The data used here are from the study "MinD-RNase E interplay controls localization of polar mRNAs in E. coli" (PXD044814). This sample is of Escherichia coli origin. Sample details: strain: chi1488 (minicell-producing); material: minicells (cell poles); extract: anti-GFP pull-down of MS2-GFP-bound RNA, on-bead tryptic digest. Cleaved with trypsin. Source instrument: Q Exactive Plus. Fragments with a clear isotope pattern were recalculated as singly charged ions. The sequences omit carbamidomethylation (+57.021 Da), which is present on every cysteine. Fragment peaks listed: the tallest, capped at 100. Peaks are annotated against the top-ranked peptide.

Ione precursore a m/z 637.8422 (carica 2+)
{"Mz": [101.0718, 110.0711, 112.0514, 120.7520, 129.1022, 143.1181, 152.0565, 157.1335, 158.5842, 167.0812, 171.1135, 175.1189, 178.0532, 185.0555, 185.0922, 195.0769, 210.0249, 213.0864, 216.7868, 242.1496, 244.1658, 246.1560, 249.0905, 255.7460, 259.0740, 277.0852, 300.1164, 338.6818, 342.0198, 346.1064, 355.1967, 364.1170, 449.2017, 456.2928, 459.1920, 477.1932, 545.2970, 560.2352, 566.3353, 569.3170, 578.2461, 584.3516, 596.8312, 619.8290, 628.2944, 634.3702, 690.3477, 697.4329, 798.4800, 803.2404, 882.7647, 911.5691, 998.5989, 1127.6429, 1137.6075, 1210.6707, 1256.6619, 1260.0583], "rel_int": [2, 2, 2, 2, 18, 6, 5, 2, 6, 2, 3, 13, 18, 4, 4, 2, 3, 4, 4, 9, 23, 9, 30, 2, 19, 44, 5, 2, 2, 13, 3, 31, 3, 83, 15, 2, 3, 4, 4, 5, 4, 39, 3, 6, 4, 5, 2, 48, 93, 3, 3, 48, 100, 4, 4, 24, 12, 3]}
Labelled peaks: 175.1189 is y1 +R | 246.1560 is y2 +A | 456.2928 is y4 +PI | 584.3516 is y5 +Q | 697.4329 is y6 +L | 798.4800 is y7 +T | 911.5691 is y8 +L | 998.5989 is y9 +S | 1127.6429 is y10 +E | 277.0852 is b2 +M[+15.9949]E | 364.1170 is b3 +S | 578.2461 is b5 +LT | 213.0864 is b2-CH4SO | 259.0740 is b2-H2O | 300.1164 is b3-CH4SO | 346.1064 is b3-H2O | 459.1920 is b4-H2O | 560.2352 is b5-H2O | 249.0905 is a2 | 242.1496 is int LQ | 101.0718 is imm. Q
Interpretation: M[+15.9949]ESLTLQPIAR
Match confidence: very high, 99%
Molecular formula: C54H95N15O18S
Theoretical neutral mass: 1273.6700 Da
Share of listed intensity explained: 75%
Protein match: 3-phosphoshikimate 1-carboxyvinyltransferase (aroA, P0A6D4)
Position in protein: 1-11
Protein's organism: Escherichia coli
Neutral mass: 1273.670 Da
Order not shown by the fragments: P8-I9